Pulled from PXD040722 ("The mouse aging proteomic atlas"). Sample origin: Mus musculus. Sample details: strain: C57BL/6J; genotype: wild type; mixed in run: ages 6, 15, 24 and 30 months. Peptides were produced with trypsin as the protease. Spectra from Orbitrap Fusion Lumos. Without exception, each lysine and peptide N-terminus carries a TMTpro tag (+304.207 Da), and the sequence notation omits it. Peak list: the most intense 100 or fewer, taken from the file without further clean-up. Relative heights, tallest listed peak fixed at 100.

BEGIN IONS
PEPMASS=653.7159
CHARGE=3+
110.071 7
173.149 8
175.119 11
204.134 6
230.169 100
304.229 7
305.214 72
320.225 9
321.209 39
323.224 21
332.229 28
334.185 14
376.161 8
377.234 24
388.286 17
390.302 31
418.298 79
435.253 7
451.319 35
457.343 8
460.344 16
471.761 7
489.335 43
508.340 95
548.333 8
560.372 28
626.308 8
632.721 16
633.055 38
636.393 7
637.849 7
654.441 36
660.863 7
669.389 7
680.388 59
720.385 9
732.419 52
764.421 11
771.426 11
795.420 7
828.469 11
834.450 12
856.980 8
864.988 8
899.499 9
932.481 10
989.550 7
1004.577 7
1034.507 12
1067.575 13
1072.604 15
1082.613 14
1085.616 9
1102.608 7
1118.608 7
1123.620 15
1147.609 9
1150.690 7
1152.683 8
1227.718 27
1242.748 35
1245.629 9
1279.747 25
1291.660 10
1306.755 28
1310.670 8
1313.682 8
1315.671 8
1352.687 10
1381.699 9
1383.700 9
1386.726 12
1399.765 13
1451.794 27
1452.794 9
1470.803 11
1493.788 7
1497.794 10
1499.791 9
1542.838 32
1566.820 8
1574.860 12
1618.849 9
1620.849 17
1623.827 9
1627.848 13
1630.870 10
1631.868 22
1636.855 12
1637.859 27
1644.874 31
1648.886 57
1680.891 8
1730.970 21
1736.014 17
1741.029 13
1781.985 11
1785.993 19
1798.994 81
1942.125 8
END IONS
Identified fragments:
  305.214 cleaved tag
  390.302 a1
  418.298 b1
  451.319 y1
  489.335 b2
  508.340 y2
  560.372 b3
  680.388 y4
  720.385 internal GDKD
  732.419 b5
  771.426 y10++
  795.420 y5
  1227.718 y6
  1279.747 b7
  1399.765 y8
  1451.794 b9
  1452.794 b9 iso1
  1470.803 y9
Top hit: LAAGDKDGDGK (99%)
Bond coverage: 8 of 10 | Organism: Mus musculus | Neutral mass: 1958.126 Da | Cleavage: one end was not made by the enzyme